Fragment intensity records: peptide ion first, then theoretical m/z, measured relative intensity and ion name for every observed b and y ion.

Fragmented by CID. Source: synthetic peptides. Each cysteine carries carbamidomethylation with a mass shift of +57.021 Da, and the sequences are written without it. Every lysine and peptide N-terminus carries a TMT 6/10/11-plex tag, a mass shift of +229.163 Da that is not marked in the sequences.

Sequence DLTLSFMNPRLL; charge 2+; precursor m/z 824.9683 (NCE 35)
759.445 999 "b5"
702.879 929 "b10^2"
977.524 519 "y8"
345.197 430 "b1"
559.329 420 "b3"
1191.655 390 "y10"
1151.597 380 "b8"
498.340 290 "y4"
1037.554 290 "b7"
672.413 230 "b4"
1304.740 220 "y11"
1090.608 210 "y9"
906.513 200 "b6"
458.281 150 "b2"
743.423 150 "y6"
612.383 130 "y5"
890.492 130 "y7"
596.331 60 "y10^2"
401.287 40 "y3"
489.265 40 "y8^2"
372.215 20 "y6^2"

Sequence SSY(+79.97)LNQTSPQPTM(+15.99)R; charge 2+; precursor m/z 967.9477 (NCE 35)
745.366 999 "y6"
1415.641 929 "b10"
832.398 739 "y7"
520.255 569 "y4"
874.391 410 "b5"
1002.450 410 "b6"
933.446 340 "y8"
760.348 230 "b4"
1175.547 220 "y10"
1061.504 200 "y9"
1103.497 200 "b7"
1288.631 150 "y11"
1190.529 140 "b8"
1618.693 100 "y13"
317.202 90 "b1"
404.234 80 "b2"
647.264 80 "b3"
648.313 80 "y5"
1760.776 80 "b13"
1287.582 70 "b9"
1531.661 40 "y12"
322.154 20 "y2"
644.819 20 "y11^2"
1613.741 20 "b12"
766.334 10 "y12^2"
809.850 10 "y13^2"
1512.693 10 "b11"

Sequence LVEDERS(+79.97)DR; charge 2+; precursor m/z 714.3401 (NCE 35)
686.392 999 "b4"
742.288 270 "y5"
1253.561 180 "b8"
815.435 170 "b5"
571.365 150 "b3"
613.245 110 "y4"
627.284 90 "b8^2"
971.536 90 "b6"
857.315 80 "y6"
343.254 70 "b1"
442.323 60 "b2"
1085.426 50 "y8"
569.771 40 "b7^2"
290.146 30 "y2"
457.144 30 "y3"
543.217 20 "y8^2"
986.357 20 "y7"
1138.534 20 "b7"
486.272 10 "b6^2"

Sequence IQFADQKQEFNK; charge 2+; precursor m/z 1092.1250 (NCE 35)
804.445 999 "b5"
1379.805 619 "y7"
690.406 519 "y7^2"
618.381 280 "b3"
904.491 200 "b11^2"
637.387 190 "y3"
1546.863 180 "b9"
689.418 160 "b4"
471.313 150 "b2"
894.488 150 "y5"
921.002 150 "y11^2"
1251.746 140 "y6"
1289.762 140 "b7"
1494.832 140 "y8"
766.430 110 "y4"
1417.820 110 "b8"
1565.869 110 "y9"
856.972 100 "y10^2"
1712.937 100 "y10"
773.935 90 "b9^2"
1807.974 90 "b11"
343.254 80 "b1"
376.276 80 "y1"
490.319 80 "y2"
932.504 80 "b6"
1693.931 60 "b10"
1840.996 50 "y11"
783.438 40 "y9^2"
709.414 30 "b8^2"
747.919 30 "y8^2"
847.469 30 "b10^2"
626.377 20 "y6^2"
645.385 20 "b7^2"

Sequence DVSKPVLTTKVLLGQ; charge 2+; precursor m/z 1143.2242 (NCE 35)
985.608 999 "b5"
1041.679 899 "b13^2"
971.129 709 "y14^2"
928.595 529 "b11^2"
1070.190 509 "b14^2"
879.061 280 "b10^2"
1397.893 280 "y11"
888.555 210 "b4"
1088.688 130 "y8"
1084.677 110 "b6"
1197.761 70 "b7"
886.592 60 "y6"
987.640 60 "y7"
1201.772 60 "y9"
921.595 50 "y13^2"
345.197 40 "b1"
878.079 40 "y12^2"
1298.808 40 "b8"
1399.856 30 "b9"
444.266 20 "b2"
531.298 20 "b3"
1842.183 20 "y13"
1941.251 20 "y14"
1755.151 10 "y12"

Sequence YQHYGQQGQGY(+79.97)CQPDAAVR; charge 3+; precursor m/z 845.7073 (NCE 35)
628.341 999 "y6"
954.390 829 "b13^2"
660.320 799 "b9^2"
810.346 689 "b11^2"
1060.430 579 "b15^2"
658.351 559 "b3"
567.780 539 "b7^2"
1216.482 480 "y10"
416.262 470 "y4"
821.414 430 "b4"
829.343 390 "y14^2"
688.831 340 "b10^2"
916.431 340 "y8"
756.400 330 "y7"
1006.494 300 "b6"
939.385 260 "y16^2"
503.751 250 "b6^2"
1181.001 250 "b18^2"
596.291 240 "b8^2"
890.361 240 "b12^2"
1131.467 220 "b17^2"
1401.562 220 "y12"
521.292 210 "b2"
878.436 210 "b5"
1007.915 210 "y17^2"
1095.949 190 "b16^2"
1134.553 190 "b7"
1159.460 180 "y9"
765.314 160 "y13^2"
701.284 120 "y12^2"
345.224 110 "y3"
1191.574 100 "b8"
439.722 80 "b5^2"
531.289 80 "y5"
411.211 70 "b4^2"
608.744 60 "y10^2"
672.774 60 "y11^2"
274.187 50 "y2"
393.234 50 "b1"
1319.633 50 "b9"
314.674 40 "y6^2"
329.679 40 "b3^2"
1002.917 40 "b14^2"
857.854 30 "y15^2"
1071.944 20 "y18^2"
580.234 10 "y9^2"
1344.540 10 "y11"

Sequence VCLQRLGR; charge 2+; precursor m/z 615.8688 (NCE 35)
1056.619 999 "b7"
329.239 899 "b1"
443.760 899 "b5^2"
528.813 799 "b7^2"
489.269 599 "b2"
730.412 599 "b4"
902.499 599 "y7"
886.513 500 "b5"
345.224 400 "y3"
500.302 400 "b6^2"
501.326 300 "y4"
742.468 300 "y6"
175.119 200 "y1"
629.384 200 "y5"
232.140 100 "y2"
451.753 100 "y7^2"
999.597 100 "b6"

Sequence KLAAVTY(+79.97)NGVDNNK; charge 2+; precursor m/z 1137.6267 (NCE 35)
875.478 999 "y6"
604.362 929 "y3"
1670.892 729 "b11"
941.655 529 "b5"
587.428 480 "b1"
771.549 430 "b3"
700.512 360 "b2"
842.586 340 "b4"
1042.703 270 "b6"
376.276 240 "y1"
1333.599 240 "y9"
1399.775 230 "b8"
719.389 220 "y4"
1503.704 210 "y11"
1687.825 200 "y13"
1432.667 190 "y10"
892.971 160 "b12^2"
989.521 160 "y7"
1285.732 150 "b7"
1574.741 150 "y12"
1555.865 140 "b10"
490.319 110 "y2"
818.457 110 "y5"
1232.551 90 "y8"
844.416 80 "y13^2"
1784.935 80 "b12"
835.950 70 "b11^2"
1898.978 70 "b13"
728.902 50 "b9^2"
1456.797 40 "b9"
787.874 30 "y12^2"
616.779 20 "y8^2"
752.356 20 "y11^2"
778.436 20 "b10^2"
643.370 10 "b7^2"
667.303 10 "y9^2"